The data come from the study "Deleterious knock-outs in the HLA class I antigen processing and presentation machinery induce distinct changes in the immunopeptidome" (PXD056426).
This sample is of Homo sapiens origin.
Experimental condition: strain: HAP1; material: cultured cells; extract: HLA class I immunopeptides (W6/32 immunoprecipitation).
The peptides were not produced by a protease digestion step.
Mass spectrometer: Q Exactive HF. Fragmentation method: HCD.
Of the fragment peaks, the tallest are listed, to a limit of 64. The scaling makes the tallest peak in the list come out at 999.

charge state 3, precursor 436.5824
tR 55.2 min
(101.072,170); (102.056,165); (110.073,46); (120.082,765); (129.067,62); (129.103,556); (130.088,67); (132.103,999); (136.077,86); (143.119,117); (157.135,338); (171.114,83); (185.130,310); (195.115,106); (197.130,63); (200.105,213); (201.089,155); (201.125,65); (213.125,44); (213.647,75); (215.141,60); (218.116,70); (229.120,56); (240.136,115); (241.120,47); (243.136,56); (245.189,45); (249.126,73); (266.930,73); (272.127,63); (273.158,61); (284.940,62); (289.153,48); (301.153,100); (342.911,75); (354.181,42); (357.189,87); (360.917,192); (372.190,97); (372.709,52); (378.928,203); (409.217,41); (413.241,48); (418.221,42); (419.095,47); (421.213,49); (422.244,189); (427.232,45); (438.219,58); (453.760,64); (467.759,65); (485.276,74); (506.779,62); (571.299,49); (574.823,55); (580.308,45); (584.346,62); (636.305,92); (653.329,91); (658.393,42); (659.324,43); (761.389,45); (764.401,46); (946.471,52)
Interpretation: KEYSQKAVEIL
Estimated probability: 0.99
Mods: none
Theoretical neutral mass: 1306.7133 Da
Mass error: +9.2 ppm
Ion assignments:
- imm(Q), 101.072
- imm(E), 102.056
- y_1, 132.103
- imm(Y), 136.077
- b_2-H2O, 240.136
- b_2-NH3, 241.120
- y_2, 245.189
- b_7-H2O++, 409.217
- int AVEI, 413.241
- b_7++, 418.221
- b_3, 421.213
- b_8++, 467.759
- b_10-NH3++, 580.308
- b_5, 636.305
- b_6, 764.401